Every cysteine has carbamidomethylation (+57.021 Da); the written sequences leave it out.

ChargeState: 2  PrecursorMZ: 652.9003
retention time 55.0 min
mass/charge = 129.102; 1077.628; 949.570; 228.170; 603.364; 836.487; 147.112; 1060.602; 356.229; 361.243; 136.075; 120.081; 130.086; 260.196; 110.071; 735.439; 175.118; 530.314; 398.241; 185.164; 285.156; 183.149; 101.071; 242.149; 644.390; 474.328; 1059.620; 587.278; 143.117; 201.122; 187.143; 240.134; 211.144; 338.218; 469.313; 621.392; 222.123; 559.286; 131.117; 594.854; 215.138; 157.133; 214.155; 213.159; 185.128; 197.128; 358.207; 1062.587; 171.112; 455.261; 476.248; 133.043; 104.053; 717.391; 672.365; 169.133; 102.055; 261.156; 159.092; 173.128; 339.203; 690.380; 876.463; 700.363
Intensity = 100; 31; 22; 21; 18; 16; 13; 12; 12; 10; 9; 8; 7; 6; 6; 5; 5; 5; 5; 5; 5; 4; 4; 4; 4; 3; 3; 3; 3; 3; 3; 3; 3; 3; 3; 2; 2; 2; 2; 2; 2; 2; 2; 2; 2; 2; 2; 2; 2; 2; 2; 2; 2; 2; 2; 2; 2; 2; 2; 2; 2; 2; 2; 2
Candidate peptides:
#1 VKQLTNFITLK 99%
Formula: C61H105N15O16
Calculated mass: 1303.7864 Da
Matched intensity: 78%
Bond coverage: 10 of 10
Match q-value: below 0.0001
Protein match: PurE domain-containing protein (100122105, A0A7M7G957)
Organism: Nasonia vitripennis
Measured neutral mass: 1303.786 Da
Order not shown by the fragments: none
Identified fragments:
101.071 Q immonium
120.081 F immonium
129.102 y1-H2O
130.086 y1-NH3
147.112 y1
187.143 int LT-CO
197.128 int LT-H2O
211.144 b2-NH3
214.155 int QL-CO
215.138 int LT
228.170 b2
242.149 int QL
260.196 y2
338.218 b3-H2O
339.203 b3-NH3
356.229 b3
361.243 y3
469.313 b4
474.328 y4
476.248 int LTNF
530.314 y9-H2O^2
594.854 y10-NH3^2
603.364 y10^2
621.392 y5
644.390 precursor-NH3^2
735.439 y6
836.487 y7
949.570 y8
1059.620 y9-H2O
1060.602 y9-NH3
1077.628 y9

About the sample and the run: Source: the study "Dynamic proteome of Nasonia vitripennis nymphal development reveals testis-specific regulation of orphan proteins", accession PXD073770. In terms of species, the sample is from Nasonia vitripennis. Enzymatic digestion was performed using trypsin. The mass spectrometer was Q Exactive HF.